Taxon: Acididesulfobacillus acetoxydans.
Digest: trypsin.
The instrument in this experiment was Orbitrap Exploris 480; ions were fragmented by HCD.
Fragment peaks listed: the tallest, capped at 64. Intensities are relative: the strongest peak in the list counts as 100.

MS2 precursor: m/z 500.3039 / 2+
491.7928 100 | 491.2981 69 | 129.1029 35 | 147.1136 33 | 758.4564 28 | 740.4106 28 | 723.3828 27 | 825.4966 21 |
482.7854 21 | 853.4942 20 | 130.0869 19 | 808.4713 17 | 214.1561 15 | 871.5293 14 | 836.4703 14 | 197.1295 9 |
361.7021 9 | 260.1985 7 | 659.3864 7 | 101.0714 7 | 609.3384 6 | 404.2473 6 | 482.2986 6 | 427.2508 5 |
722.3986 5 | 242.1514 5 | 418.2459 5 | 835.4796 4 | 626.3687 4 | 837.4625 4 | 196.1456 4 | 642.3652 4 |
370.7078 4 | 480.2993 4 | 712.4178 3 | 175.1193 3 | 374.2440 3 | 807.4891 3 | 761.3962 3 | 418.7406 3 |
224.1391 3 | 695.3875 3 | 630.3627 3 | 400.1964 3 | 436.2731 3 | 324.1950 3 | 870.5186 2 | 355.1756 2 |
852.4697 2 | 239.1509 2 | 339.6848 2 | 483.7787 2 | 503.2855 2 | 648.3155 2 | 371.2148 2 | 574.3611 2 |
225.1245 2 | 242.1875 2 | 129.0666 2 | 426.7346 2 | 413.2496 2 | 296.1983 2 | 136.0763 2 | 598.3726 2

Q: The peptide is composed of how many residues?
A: Length: 8 residues.

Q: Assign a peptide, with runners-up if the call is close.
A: QLVRENLK
How sure: 0.99

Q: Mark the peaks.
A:
101.0714: a1
129.1029: y1-H2O
130.0869: y1-NH3
147.1136: y1
214.1561: a2
224.1391: b2-H2O
225.1245: b2-NH3
242.1514: b2
242.1875: y2-H2O
260.1985: y2
324.1950: b3-NH3
361.7021: b6-H2O^2+
370.7078: b6^2+
371.2148: y6-NH3^2+
374.2440: y3
400.1964: internal-REN
418.2459: b7-H2O^2+
418.7406: b7-NH3^2+
427.2508: b7^2+
436.2731: y7^2+
480.2993: b4-NH3
491.2981: parent-H2O^2+
491.7928: parent-NH3^2+
503.2855: y4
598.3726: a5
609.3384: b5-NH3
626.3687: b5
642.3652: y5-NH3
659.3864: y5
712.4178: a6
722.3986: b6-H2O
723.3828: b6-NH3
740.4106: b6
758.4564: y6
825.4966: a7
835.4796: b7-H2O
836.4703: b7-NH3
853.4942: b7

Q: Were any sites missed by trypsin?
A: 1; cleavage was missed after R4.

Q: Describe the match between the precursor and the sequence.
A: Calculated m/z 500.3009 implies an error of +6.0 ppm.

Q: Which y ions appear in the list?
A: y1, y2, y3, y4, y5, y6 and y7.